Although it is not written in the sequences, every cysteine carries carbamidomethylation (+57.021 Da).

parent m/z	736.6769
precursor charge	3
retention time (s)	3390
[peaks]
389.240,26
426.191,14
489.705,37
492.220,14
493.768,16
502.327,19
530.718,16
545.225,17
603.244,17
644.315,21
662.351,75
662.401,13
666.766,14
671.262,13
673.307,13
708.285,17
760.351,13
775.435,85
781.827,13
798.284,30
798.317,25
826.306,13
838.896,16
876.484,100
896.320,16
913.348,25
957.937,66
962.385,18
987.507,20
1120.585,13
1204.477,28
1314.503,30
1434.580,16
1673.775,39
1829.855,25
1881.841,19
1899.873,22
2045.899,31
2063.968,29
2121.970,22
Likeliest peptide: SGFSGVHCEQDQTLCILEK
Reliability: very strong
Also possible: -
Modified residues: only the fixed ones
Molecular formula: C92H146N26O33S2
Intensity explained: 61%
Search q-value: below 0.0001
Order not fixed by the main ion series: S1-G2, F3-S4, G5-V6, H7-Q10, L17-K19
Peak identities:
* 389.240 = y3
* 493.768 = y8-H2O++
* 502.327 = y4
* 545.225 = b10++
* 662.351 = y5
* 666.766 = b12++
* 708.285 = b13-H2O++
* 760.351 = y12-NH3++
* 775.435 = y6
* 876.484 = y7
* 957.937 = b17-H2O++
* 987.507 = y8-NH3
* 1204.477 = b11
* 1314.503 = b12-H2O
* 1673.775 = y13
* 1829.855 = y15
* 1899.873 = y16-NH3
* 2063.968 = y17

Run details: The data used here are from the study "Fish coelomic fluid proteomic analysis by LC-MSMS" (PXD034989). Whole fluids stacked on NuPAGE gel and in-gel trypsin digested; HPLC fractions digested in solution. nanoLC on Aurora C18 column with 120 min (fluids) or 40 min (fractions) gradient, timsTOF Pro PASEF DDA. Proteins were proteolysed with trypsin. Acquired on timsTOF Pro.